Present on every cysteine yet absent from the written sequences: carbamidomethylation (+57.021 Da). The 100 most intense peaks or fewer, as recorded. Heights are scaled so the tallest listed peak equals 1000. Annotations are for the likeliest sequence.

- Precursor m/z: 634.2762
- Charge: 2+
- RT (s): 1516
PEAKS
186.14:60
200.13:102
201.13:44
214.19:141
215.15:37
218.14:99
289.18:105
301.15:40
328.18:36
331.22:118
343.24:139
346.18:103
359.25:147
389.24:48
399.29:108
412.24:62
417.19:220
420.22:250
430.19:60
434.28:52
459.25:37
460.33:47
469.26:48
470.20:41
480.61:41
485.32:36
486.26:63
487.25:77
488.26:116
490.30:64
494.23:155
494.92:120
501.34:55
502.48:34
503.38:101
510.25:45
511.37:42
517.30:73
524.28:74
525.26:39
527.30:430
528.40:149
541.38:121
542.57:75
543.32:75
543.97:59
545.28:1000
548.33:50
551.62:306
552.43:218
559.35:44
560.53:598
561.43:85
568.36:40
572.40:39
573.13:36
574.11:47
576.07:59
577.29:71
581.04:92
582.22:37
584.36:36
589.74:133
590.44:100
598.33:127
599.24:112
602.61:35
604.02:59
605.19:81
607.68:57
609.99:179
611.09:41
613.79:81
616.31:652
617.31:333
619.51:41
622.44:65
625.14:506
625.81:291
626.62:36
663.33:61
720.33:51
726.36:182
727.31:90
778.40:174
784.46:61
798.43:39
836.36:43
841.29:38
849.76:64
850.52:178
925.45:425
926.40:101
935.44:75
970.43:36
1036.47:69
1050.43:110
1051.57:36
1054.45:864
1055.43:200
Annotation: 186.14 = a2, 200.13 = y2-H2O, 214.19 = b2, 218.14 = y2, 343.24 = b3, 490.30 = b4, 548.33 = y5, 605.19 = b5, 625.14 = prec-H2O 2+, 663.33 = y6, 720.33 = b6, 778.40 = y7, 925.45 = y8, 926.40 = y8 M+1, 935.44 = b8, 1036.47 = y9-H2O, 1050.43 = b9, 1051.57 = b9 M+1, 1054.45 = y9, 1055.43 = y9 M+1
Likeliest peptide: NVEFDDSQDKA
ID confidence: 99%
Formula: C52H78N14O23 | Monoisotopic mass: 1266.5364 Da | Mass error: +1.1 ppm | Bond coverage: 7 of 10 | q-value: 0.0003 | Protein match: Carbonic anhydrase 2 (CA2, P00918)

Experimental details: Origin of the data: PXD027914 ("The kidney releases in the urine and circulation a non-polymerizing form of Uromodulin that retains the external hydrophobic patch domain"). Taxonomy: Homo sapiens. Conditions of this sample: method: Orbitrap Fusion Lumos, chymotrypsin digest, CID. The enzyme used for digestion was chymotrypsin. Precursor fragmentation: CID. The fragment scans are low resolution (about ±0.5 m/z).